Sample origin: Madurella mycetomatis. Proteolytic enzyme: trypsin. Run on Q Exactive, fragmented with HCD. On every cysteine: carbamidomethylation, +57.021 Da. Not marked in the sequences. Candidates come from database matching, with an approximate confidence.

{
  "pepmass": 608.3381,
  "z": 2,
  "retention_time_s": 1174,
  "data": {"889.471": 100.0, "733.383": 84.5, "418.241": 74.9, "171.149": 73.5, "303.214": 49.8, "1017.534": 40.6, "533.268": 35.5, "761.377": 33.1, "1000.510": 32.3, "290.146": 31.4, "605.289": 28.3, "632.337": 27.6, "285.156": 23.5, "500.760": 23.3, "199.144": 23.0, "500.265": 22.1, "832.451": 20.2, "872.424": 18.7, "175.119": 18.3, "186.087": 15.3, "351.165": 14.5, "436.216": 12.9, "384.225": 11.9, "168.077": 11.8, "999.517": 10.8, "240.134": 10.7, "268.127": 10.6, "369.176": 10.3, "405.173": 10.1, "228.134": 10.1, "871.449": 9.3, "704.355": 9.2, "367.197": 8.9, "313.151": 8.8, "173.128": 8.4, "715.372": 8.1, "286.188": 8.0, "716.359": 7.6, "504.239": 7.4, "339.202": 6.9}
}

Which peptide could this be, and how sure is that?
  VVQGVTVDDRK (99%)

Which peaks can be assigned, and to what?
| m/z | ion |
|---|---|
| 303.21 | y2 |
| 418.24 | y3 |
| 533.27 | y4 |
| 632.34 | y5 |
| 733.38 | y6 |
| 367.20 | y6²⁺ |
| 832.45 | y7 |
| 889.47 | y8 |
| 1017.53 | y9 |
| 199.14 | b2 |
| 384.23 | b4 |
| 286.19 | y2-NH3 |
| 715.37 | y6-H2O |
| 716.36 | y6-NH3 |
| 999.52 | y9-H2O |
| 1000.51 | y9-NH3 |
| 500.27 | y9-H2O²⁺ |
| 500.76 | y9-NH3²⁺ |
| 171.15 | a2 |
| 186.09 | QG internal |
| 228.13 | VQ internal |
| 285.16 | VQG internal |

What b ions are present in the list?
b2 and b4.

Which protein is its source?
peptidylprolyl isomerase (MMYC01_204317, A0A175W8W5), residues 376 to 386.

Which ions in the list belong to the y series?
y2, y3, y4, y5, y6, y7, y8 and y9.

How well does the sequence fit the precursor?
m/z (calc) = 608.3382; error = -0.2 ppm.